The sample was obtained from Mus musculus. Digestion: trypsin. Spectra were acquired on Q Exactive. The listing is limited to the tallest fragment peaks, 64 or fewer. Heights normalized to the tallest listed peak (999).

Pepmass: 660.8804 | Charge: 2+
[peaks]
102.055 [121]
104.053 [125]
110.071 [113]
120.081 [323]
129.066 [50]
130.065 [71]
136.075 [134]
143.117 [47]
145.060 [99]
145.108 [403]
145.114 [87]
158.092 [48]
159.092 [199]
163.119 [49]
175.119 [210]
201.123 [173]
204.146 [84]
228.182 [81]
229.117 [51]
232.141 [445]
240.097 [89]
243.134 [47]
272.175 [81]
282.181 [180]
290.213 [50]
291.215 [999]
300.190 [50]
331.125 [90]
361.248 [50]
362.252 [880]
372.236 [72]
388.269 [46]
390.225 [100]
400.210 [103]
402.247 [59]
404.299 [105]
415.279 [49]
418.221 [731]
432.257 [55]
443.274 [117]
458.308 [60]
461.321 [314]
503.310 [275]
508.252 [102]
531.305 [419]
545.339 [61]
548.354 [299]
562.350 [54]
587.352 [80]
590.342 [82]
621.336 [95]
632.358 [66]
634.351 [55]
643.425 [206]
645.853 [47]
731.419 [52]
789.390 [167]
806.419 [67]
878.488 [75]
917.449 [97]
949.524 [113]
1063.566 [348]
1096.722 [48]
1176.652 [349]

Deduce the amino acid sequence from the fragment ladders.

Converting the precursor at m/z 660.8804 (2+) to neutral mass gives 1319.746 Da.

Stepping through the y ions from the C-terminus, beginning from water plus a proton (19.018):
y1 175.119: +156.101 = R
y? 432.257: +257.138 = a gap that may be R + T (this step gives no order)
y? 545.339: +113.082 = L/I
y? 731.419: +186.080 = W
y? 878.488: +147.069 = F
y? 949.524: +71.036 = A
y? 1063.566: +114.042 = N
From the last y ion to the whole peptide (MH+): 257.19 = L/I with the terminal +144.10

b ions read from the N-terminal end; the starting point is a proton (1.007):
b2 372.236: +371.229 = a gap that may be A + R, or L/I + N, or Q + V, after taking off the terminal +144.10 (this step gives no order)
b3 443.274: +71.038 = A
b4 590.342: +147.068 = F

Together the steps give (itraq4)-LNAFWL<gap 257.138>R, with each open stretch written as its mass. Mass does not tell L from I, so L stands for either.

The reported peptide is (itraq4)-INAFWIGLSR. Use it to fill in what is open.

GLS weighs 257.138, for the gap of 257.138.
Total: 1319.747 Da calculated, 1319.746 Da from the precursor.

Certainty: firm
Ions assigned:
120.081: imm. F
145.108: whole tag
158.092: y1-NH3+
159.092: imm. W
175.119: y1+
372.236: b2+
415.279: a3+
432.257: y4+
443.274: b3+
545.339: y5+
562.350: a4+
590.342: b4+
731.419: y6+
878.488: y7+
949.524: y8+
1063.566: y9+